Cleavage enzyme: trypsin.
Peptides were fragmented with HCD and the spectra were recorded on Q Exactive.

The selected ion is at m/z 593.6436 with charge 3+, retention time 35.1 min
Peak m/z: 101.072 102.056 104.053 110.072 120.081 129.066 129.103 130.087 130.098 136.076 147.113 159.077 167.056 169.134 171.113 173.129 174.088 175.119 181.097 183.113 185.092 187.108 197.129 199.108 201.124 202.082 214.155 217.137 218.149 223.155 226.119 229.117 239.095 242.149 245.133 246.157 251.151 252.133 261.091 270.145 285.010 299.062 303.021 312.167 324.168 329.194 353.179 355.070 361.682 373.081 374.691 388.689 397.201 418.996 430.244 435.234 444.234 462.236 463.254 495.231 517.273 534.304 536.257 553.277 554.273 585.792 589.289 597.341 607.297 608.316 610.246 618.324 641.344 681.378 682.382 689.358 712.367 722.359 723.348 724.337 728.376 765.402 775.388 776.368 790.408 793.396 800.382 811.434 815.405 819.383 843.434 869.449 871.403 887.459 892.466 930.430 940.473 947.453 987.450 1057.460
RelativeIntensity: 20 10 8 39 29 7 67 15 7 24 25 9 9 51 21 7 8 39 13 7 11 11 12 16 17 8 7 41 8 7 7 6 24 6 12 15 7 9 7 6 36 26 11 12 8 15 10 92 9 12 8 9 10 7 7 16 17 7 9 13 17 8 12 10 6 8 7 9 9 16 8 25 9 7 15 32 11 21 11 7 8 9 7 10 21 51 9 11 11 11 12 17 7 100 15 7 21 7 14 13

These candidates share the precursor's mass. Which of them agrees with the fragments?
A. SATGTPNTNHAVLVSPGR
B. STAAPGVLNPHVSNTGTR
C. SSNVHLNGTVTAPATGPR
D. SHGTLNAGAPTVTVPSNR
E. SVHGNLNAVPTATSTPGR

SVHGNLNAVPTATSTPGR, option E.

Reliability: 99%
Annotation: y9 at 887.459 | b8 at 793.396 | H immonium at 110.072 | y1 at 175.119 | y7 at 689.358 | y6 at 618.324 | y8 at 790.408 | b7 at 722.359 | y9-H2O at 869.449 | y9²⁺ at 444.234 | y5 at 517.273 | b6 at 608.316 | b9 at 892.466 | y3 at 329.194 | b5 at 495.231 | y3-NH3 at 312.167 | b2 at 187.108 | b8²⁺ at 397.201 | b8-NH3 at 776.368 | b8-NH3²⁺ at 388.689 | int PTA-H2O at 252.133 | a8 at 765.402 | b7²⁺ at 361.682 | y15²⁺ at 728.376 | b3 at 324.168 | y4 at 430.244 | b8-H2O at 775.388 | int PTA at 270.145